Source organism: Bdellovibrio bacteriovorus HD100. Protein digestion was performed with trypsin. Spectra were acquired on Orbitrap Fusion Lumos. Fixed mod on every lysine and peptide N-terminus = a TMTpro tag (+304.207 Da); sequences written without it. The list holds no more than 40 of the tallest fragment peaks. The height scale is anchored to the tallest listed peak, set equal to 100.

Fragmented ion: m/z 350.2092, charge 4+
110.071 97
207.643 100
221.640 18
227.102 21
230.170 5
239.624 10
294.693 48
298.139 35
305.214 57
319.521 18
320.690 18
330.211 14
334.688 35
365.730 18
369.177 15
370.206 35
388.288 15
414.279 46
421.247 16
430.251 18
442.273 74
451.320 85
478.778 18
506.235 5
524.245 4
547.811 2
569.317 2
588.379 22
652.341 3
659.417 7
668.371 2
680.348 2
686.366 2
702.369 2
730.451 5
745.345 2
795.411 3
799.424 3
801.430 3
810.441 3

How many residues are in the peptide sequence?
The peptide is 7 residues long.

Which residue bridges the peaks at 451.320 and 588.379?
It works out to 137.059, which fits histidine (H) (residue mass 137.059).

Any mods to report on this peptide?
No reportable modification.

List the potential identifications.
HPEAAHK, almost certain, 99%

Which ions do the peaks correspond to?
451.320 y1, 588.379 y2, 294.693 y2 2+, 659.417 y3, 330.211 y3 2+, 730.451 y4, 365.730 y4 2+, 430.251 y5 2+, 478.778 y6 2+, 319.521 y6 3+, 442.273 b1, 221.640 b1 2+, 668.371 b3, 334.688 b3 2+, 370.206 b4 2+, 810.441 b5, 421.247 y5-H2O 2+, 414.279 a1, 227.102 PE internal, 298.139 PEA internal, 369.177 PEAA internal, 506.235 PEAAH internal, 110.071 immonium H, 305.214 cleaved tag

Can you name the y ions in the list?
y1, y2, y3, y4, y5 and y6.

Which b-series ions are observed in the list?
b1, b3, b4 and b5.